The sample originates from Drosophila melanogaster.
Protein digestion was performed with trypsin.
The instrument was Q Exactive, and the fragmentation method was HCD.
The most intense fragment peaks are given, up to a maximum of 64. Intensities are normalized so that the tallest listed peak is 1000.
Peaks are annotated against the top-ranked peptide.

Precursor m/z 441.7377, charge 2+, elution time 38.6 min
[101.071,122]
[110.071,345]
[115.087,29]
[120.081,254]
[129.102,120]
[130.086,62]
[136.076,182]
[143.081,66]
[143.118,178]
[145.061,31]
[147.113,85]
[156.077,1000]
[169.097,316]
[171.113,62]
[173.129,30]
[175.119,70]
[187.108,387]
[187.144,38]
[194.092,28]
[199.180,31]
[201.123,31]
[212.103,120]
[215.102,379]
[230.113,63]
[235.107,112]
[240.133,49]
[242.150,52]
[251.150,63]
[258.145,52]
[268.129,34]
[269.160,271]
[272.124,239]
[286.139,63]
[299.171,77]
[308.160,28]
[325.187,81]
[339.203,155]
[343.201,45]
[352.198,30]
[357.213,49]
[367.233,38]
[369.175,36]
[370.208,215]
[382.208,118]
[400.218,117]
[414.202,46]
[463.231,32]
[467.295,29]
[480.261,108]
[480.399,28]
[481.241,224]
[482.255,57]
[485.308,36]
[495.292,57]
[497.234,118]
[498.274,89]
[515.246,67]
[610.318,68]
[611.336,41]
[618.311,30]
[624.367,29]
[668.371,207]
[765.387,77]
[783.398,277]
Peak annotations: 156.077: y1, 269.160: y2, 370.208: y3, 668.371: y6, 783.398: y7, 215.102: b2, 272.124: b3, 251.150: y2-H2O, 352.198: y3-H2O, 480.261: y4-H2O, 481.241: y4-NH3, 765.387: y7-H2O, 187.108: a2, 143.118: int. GL-CO, 171.113: int. GL, 212.103: int. QT-H2O, 230.113: int. QT, 242.150: int. LQ, 286.139: int. DGL, 299.171: int. GLQ, 400.218: int. GLQT, 101.071: imm Q, 110.071: imm H
Potential peptides:
* VDGLQTLH - 99%
Monoisotopic mass: 881.4607 Da
Precursor error: +0.2 ppm
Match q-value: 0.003
Protein: Protein DEK (Dek, Q8T0D3)
Location: 242-249
Residues whose order the peaks leave open: L4-Q5